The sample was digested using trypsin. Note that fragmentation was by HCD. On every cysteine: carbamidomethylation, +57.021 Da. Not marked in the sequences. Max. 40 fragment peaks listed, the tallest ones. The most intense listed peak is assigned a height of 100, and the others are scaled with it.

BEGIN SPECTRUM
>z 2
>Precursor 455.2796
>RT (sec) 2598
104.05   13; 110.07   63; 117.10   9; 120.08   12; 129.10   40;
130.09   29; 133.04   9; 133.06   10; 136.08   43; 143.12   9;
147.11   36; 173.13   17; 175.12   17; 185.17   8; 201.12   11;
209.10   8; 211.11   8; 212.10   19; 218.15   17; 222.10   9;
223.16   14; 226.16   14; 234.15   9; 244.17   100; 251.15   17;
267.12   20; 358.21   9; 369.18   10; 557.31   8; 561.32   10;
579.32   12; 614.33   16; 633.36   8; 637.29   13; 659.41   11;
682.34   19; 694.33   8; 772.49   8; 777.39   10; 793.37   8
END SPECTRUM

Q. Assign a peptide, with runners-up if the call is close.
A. HLLNTIAK (confidence 98%)

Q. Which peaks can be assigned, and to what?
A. immonium H = 110.07, y1-H2O = 129.10, y1-NH3 = 130.09, y1 = 147.11, y2-NH3 = 201.12, y2 = 218.15, a2 = 223.16, b2 = 251.15, b5-H2O = 561.32, b5 = 579.32, y6 = 659.41, y7 = 772.49

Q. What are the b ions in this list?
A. b2 and b5.

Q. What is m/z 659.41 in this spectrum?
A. That's y6 at m/z 659.41, in other words the last 6 residues (LNTIAK), charge 1+.

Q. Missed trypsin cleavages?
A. No missed cleavages.